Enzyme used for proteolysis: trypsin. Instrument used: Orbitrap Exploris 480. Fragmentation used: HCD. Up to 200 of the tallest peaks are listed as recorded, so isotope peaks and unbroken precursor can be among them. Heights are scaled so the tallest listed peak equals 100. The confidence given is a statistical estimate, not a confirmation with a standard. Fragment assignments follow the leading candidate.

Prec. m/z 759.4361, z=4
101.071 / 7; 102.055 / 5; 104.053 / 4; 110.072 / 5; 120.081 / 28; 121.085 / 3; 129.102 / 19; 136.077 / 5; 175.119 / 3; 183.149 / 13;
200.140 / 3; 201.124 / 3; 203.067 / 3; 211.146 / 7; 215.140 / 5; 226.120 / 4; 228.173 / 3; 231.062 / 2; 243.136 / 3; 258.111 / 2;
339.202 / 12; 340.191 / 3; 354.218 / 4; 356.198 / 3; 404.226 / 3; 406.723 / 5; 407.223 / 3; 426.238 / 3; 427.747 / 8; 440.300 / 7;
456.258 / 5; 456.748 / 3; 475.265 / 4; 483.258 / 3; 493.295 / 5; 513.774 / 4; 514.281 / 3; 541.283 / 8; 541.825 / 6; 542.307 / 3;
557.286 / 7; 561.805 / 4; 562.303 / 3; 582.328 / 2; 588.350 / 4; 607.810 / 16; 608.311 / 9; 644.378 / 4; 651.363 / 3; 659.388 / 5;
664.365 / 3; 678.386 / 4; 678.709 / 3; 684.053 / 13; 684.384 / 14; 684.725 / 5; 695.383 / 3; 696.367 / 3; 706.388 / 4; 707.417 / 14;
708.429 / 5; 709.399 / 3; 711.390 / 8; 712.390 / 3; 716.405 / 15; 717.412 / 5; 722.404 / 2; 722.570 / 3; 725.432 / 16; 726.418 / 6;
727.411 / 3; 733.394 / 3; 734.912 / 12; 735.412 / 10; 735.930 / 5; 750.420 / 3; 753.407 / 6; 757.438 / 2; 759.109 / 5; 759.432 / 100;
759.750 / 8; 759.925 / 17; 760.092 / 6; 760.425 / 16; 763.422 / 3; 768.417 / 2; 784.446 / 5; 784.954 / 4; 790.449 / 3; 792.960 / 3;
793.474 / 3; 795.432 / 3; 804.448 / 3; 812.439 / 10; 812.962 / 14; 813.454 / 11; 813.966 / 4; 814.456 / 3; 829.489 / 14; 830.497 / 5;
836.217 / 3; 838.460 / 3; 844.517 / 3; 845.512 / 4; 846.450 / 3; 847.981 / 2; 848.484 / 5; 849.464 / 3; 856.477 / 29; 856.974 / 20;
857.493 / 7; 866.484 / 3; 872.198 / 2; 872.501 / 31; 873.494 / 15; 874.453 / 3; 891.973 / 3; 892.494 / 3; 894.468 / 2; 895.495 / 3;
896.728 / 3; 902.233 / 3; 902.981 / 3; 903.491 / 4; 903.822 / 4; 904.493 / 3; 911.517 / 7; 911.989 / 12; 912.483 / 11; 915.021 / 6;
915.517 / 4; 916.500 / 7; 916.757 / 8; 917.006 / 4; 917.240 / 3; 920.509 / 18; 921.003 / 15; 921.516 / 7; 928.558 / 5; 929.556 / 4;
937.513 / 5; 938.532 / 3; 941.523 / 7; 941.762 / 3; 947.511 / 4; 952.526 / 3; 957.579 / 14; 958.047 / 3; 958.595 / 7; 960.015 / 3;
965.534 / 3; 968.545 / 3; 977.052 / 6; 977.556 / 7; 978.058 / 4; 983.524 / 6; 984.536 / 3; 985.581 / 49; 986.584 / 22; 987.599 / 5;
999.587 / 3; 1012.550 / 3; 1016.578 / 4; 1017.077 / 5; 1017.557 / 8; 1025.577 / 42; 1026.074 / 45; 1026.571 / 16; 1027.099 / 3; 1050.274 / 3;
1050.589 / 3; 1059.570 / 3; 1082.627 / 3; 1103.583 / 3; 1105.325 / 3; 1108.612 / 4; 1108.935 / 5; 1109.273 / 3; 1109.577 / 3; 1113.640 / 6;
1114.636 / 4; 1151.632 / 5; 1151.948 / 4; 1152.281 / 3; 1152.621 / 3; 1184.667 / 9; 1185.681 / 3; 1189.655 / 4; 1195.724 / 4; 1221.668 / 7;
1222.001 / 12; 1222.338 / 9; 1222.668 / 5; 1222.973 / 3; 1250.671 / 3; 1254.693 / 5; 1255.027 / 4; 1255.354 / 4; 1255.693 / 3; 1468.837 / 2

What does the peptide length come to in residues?
Peptide length = 30 residues.

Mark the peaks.
y4 475.27
y5 588.35
y6 659.39
y7 716.41
y8 829.49
y9 928.56
y10 999.59
y11 1113.64
y12 1184.67
y15 1468.84
y15²⁺ 734.91
y16²⁺ 784.45
y17²⁺ 812.96
y17³⁺ 542.31
y18²⁺ 856.48
y19²⁺ 920.51
y20²⁺ 977.05
y21²⁺ 1025.58
y21³⁺ 684.05
y24³⁺ 804.45
b4 440.30
b7 725.43
b8 872.50
b9 985.58
b9²⁺ 493.30
b10 1082.63
b10²⁺ 541.83
b11 1195.72
y1-H2O 129.10
y9-NH3 911.52
y15-NH3²⁺ 726.42
y18-NH3²⁺ 847.98
y19-NH3²⁺ 911.99
y21-H2O²⁺ 1016.58
b7-H2O 707.42
b7-H2O²⁺ 354.22
b8-H2O²⁺ 427.75
b9-NH3 968.55
b19-H2O²⁺ 952.53
b23-NH3²⁺ 1151.63
parent⁴⁺ 759.43
int. IP-CO 183.15
int. IP 211.15
int. PLQ 339.20
int. PLQS 426.24
int. PLQSG 483.26
int. PLQSGV 582.33
imm(Q) 101.07
imm(F) 120.08
imm(F) iso1 121.09
y21³⁺ iso1 684.38
y7 iso1 717.41
y15²⁺ iso1 735.41
y16²⁺ iso1 784.95
y8 iso1 830.50
y18-NH3²⁺ iso1 848.48
y18²⁺ iso1 856.97
y19-NH3²⁺ iso1 912.48
y19²⁺ iso1 921.00
y9 iso1 929.56
y20²⁺ iso1 977.56
y20²⁺ iso2 978.06
b9 iso1 986.58
y21-H2O²⁺ iso1 1017.08
y21²⁺ iso1 1026.07
y21²⁺ iso2 1026.57
y11 iso1 1114.64
y12 iso1 1185.68

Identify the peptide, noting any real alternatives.
- RGIIPSTFLPLQSGVGNIANAVLGALGRDK (99%)

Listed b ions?
b4, b7, b8, b9, b10 and b11.

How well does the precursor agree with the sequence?
Error +2.2 ppm vs. calculated m/z 759.4345.

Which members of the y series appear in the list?
y4, y5, y6, y7, y8, y9, y10, y11, y12, y15, y16, y17, y18, y19, y20, y21 and y24.

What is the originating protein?
Succinate CoA transferase (Amuc_0206, B2UMA1), residues 245 to 274.